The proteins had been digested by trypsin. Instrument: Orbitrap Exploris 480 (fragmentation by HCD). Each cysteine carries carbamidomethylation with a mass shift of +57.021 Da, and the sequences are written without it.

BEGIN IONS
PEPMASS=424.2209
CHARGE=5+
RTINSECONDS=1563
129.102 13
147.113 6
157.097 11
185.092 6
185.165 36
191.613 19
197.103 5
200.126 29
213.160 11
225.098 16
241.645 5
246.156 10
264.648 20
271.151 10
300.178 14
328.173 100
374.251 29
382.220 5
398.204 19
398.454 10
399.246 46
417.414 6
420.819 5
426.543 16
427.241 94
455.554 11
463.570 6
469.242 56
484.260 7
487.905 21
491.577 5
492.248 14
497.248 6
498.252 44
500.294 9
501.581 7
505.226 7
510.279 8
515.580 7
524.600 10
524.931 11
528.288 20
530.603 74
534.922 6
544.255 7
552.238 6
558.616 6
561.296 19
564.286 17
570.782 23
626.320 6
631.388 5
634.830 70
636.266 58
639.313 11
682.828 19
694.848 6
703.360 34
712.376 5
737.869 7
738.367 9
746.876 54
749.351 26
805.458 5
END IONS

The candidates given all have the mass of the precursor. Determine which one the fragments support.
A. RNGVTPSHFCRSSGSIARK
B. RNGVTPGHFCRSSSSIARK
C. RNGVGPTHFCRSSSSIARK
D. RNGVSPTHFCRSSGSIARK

Answer: A (RNGVTPSHFCRSSGSIARK). Matched fragment ions of the b and y series: 19 for A, 12 for B, 8 for C and 14 for D.

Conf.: almost certain, 99%
Explained peaks: b3 (328.173); b4 (427.241); y14+++ (530.603); y11++ (634.830); y12+++ (469.242); y13++ (746.876); a4 (399.246); y13+++ (498.252); y12++ (703.360); y3 (374.251); b5++ (264.648); b5 (528.288); y10++ (561.296); y15+++ (564.286); internal SH (225.098); a3 (300.178); y1-H2O (129.102); internal GV (157.097); b2 (271.151); a5 (500.294); y13-NH3++ (738.367); b5-H2O (510.279); b15+++ (544.255); y13-H2O++ (737.869); internal PS (185.092); y11-NH3++ (626.320); y12-NH3++ (694.848); y1 (147.113); b7 (712.376); y6 (631.388); precursor-NH3^5 (420.819); y8 (805.458); internal SH-CO (197.103)